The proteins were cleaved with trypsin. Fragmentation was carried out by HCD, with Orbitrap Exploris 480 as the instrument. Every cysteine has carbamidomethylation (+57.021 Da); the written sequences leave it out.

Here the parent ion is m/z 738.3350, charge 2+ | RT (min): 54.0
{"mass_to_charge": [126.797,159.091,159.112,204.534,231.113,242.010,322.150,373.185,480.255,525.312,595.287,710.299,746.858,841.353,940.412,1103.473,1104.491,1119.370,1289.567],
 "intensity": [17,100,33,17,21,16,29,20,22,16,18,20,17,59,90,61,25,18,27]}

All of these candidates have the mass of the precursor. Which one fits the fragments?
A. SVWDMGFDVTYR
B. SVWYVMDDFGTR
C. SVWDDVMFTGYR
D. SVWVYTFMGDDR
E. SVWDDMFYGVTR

B, i.e. SVWYVMDDFGTR. The b and y ions that match come to 3 for A, 8 for B, 3 for C, 4 for D and 3 for E.

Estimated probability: 99%
Peak assignments: 159.09 immonium W; 940.41 y8; 1103.47 y9; 841.35 y7; 159.11 a2; 1289.57 y10; 480.26 y4; 231.11 VM internal; 710.30 y6; 373.19 b3; 595.29 y5